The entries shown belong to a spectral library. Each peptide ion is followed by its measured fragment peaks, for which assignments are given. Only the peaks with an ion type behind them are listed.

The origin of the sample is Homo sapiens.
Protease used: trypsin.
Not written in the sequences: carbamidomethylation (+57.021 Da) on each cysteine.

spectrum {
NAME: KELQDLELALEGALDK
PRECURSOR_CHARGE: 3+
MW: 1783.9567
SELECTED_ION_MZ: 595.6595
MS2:
147.113;182 y1
157.133;147 LA-28 internal
185.129;134 LA internal
201.124;183 DL-28 internal
215.138;124 EL-28 internal
229.119;76 DL internal
240.134;43 b2-18
242.151;36 LQ internal
243.133;129 EL internal
244.132;48 y2-18
262.139;275 y2
300.156;59 LEG internal
357.176;83 LQD internal
358.162;36 DLE internal
375.225;173 y3
428.726;40 b7^2
446.262;47 y4
485.267;36 b8^2
486.221;53 ELQD internal
499.290;31 b4
503.283;526 y5
597.297;34 b5-17
614.313;532 b5
632.324;599 y6
699.400;46 a6
710.381;69 b6-17
727.397;331 b6
745.410;679 y7
798.435;28 y8-18
816.445;558 y8
838.433;59 b7-18
839.419;63 b7-17
856.440;999 b7
929.530;238 y9
952.509;36 b8-17
969.528;351 b8
1040.557;346 b9
1058.567;45 y10
1153.655;29 b10
}
P(correct): 99%

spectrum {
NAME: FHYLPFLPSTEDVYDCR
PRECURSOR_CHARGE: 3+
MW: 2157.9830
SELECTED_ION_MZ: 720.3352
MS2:
157.097;113 PS-28 internal
158.094;19 y1-17
167.081;77 PS-18 internal
175.119;92 y1
183.149;15 LP-28 internal
185.092;124 PS internal
203.103;29 TE-28 internal
211.144;15 LP internal
213.087;25 TE-18 internal
217.134;57 PF-28 internal
231.097;38 TE internal
245.129;81 PF internal
257.140;36 a2
285.135;309 b2
301.130;41 HY internal
318.123;38 y2-17
328.115;16 TED-18 internal
335.149;621 y2
346.126;24 TED internal
358.214;55 LPF internal
414.215;38 HYL internal
415.184;34 PSTE internal
433.151;20 y3-17
448.197;509 b3
450.175;95 y3
520.212;25 y8-18^2
530.207;143 PSTED internal
533.289;50 a4
561.282;430 b4
596.219;16 y4-17
613.238;365 y4
658.335;150 b5
712.308;334 y5
777.408;131 a6
805.403;632 b6
827.334;441 y6
890.496;146 a7
900.484;30 b7-18
918.487;504 b7
938.369;18 y7-18
956.375;283 y7
1057.426;376 y8
1126.455;34 y9-18
1144.457;480 y9
1223.500;130 y10-18
1241.509;999 y10
}
P(correct): 99%

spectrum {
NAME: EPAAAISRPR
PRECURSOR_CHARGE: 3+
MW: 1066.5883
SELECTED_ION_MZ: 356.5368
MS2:
141.102;58 PA-28 internal
143.082;94 AA internal
157.109;12 y1-18
157.134;73 AI-28 internal
158.093;35 y1-17
169.097;42 PA internal
173.129;43 IS-28 internal
175.119;203 y1
183.114;11 IS-18 internal
185.128;21 AI internal
199.108;30 a2
201.123;38 IS internal
209.092;207 b2-18
214.119;42 AAA internal
240.135;18 PAA internal
258.153;37 y4^2
272.171;80 y2
498.278;176 y4-17
515.309;66 y4
611.363;51 y5-17
628.391;144 y5
682.399;73 y6-17
699.426;398 y6
753.439;14 y7-17
770.464;535 y7
823.489;25 y8-18
841.502;999 y8
938.559;45 y9
}
P(correct): 99%

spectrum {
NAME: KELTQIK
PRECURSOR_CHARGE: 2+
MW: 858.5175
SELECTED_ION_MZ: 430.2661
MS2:
147.113;548 y1
230.150;36 a2
240.134;156 b2-18
241.117;99 b2-17
242.186;33 y2-18
258.145;83 b2
260.197;214 y2
325.188;105 LTQ-18 internal
343.197;172 LTQ internal
370.245;46 y3-18
371.231;133 b3
388.256;68 y3
489.304;302 y4
583.311;108 b5-17
600.335;138 b5
602.388;560 y5
696.399;47 b6-17
713.421;245 b6
731.431;999 y6
}
P(correct): 98%

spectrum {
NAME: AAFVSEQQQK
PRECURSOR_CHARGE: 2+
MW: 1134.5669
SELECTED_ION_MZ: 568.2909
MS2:
143.082;107 b2
147.113;82 y1
187.108;13 VS internal
191.118;44 AF-28 internal
217.082;24 SE internal
219.113;40 AF internal
219.149;270 FV-28 internal
247.144;52 FV internal
257.125;58 QQ internal
257.161;32 y2-18
258.145;66 y2-17
275.171;53 y2
290.150;271 b3
345.141;36 SEQ internal
386.205;69 y3-17
403.232;42 y3
444.207;21 VSEQ internal
473.199;44 SEQQ internal
513.275;31 y4-18
514.263;67 y4-17
531.291;73 y4
642.326;19 y5-18
643.312;13 y5-17
660.331;128 y5
729.354;27 y6-18
730.337;94 y6-17
747.364;999 y6
828.418;18 y7-18
829.405;52 y7-17
846.432;373 y7
975.481;20 y8-18
993.501;153 y8
}
P(correct): 99%